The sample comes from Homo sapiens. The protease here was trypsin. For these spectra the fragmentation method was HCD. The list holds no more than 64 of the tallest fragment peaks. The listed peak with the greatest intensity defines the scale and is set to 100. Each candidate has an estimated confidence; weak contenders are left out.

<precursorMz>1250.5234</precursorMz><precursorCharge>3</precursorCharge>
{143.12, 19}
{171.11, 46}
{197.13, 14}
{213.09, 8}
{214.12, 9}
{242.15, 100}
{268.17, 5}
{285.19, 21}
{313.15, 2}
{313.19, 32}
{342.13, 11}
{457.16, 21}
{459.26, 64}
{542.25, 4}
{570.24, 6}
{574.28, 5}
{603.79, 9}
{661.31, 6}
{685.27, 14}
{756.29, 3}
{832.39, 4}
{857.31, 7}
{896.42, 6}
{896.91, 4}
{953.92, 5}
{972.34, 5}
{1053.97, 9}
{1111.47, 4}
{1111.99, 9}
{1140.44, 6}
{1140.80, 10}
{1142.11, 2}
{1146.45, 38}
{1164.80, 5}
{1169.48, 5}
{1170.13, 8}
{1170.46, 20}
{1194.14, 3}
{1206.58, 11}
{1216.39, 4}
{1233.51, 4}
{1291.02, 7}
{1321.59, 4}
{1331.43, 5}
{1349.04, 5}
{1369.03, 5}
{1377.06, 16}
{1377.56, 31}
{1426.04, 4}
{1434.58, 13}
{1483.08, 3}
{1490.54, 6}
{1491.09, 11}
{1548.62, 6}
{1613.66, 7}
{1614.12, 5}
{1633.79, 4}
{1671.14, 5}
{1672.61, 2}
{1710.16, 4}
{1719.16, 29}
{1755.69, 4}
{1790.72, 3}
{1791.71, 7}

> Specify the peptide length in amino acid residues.
Residue count: 35.

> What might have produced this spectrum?
1. VAAAPDEDLDGDDEDDAEDENNIDNRTNFDGPSAK (99%)

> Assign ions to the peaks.
143.12 (a2) | 171.11 (b2) | 213.09 (internal PD) | 214.12 (internal AAA) | 242.15 (b3) | 285.19 (a4) | 313.15 (internal GPSA) | 313.19 (b4) | 342.13 (internal PDE) | 457.16 (internal PDED) | 459.26 (y5) | 570.24 (internal PDEDL) | 574.28 (y6) | 603.79 (y11^2) | 661.31 (y12^2) | 685.27 (internal PDEDLD) | 896.42 (y16^2) | 953.92 (y17^2) | 1053.97 (y19^2) | 1111.47 (y20^2) | 1169.48 (b12) | 1170.13 (y32^3) | 1170.46 (y32^3 M+1) | 1206.58 (y11) | 1233.51 (y22^2) | 1291.02 (y23^2) | 1321.59 (y12) | 1377.06 (y25^2) | 1377.56 (y25^2 M+1) | 1426.04 (y26-17^2) | 1434.58 (y26^2) | 1491.09 (y27^2) | 1548.62 (y28^2) | 1710.16 (y31-18^2) | 1719.16 (y31^2)